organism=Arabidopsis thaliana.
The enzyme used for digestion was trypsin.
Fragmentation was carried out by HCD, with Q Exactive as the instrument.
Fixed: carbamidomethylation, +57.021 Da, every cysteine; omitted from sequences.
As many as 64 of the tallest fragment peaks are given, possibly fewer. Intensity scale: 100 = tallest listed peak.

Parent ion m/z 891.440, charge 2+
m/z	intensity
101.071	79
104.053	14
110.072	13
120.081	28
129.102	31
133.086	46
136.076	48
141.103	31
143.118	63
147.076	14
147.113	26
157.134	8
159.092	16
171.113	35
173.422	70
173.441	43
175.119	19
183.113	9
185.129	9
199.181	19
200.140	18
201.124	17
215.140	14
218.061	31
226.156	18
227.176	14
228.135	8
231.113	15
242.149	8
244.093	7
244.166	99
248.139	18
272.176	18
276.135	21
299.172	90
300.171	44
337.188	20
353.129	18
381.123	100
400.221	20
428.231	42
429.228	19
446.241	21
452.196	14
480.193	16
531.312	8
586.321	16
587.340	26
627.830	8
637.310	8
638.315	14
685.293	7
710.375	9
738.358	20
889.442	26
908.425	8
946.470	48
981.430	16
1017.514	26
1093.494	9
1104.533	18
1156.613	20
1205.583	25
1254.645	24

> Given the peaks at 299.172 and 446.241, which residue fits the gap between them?
Gap: 147.069 | Match: phenylalanine (F) | Residue mass: 147.068

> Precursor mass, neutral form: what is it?
It comes to 1780.865 Da, via (m/z − 1.00728) × 2.

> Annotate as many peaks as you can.
* 101.07 = Imm-Q
* 104.05 = Imm-M
* 120.08 = Imm-F
* 129.10 = y1-H2O
* 143.12 = a2
* 147.11 = y1
* 171.11 = b2
* 226.16 = y2-H2O
* 244.17 = y2
* 299.17 = b3
* 428.23 = b4-H2O
* 446.24 = b4
* 531.31 = y5
* 889.44 = y8
* 946.47 = y9
* 1017.51 = y10
* 1104.53 = y11
* 1205.58 = y12

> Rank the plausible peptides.
GIQFMTSAGPCTSSIPK, probability 0.90

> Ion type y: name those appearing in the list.
y1, y2, y5, y8, y9, y10, y11 and y12.

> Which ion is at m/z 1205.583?
m/z 1205.583 is due to y12, that is, the last 12 residues (TSAGPCTSSIPK), charge 1+.

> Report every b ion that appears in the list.
b2, b3 and b4.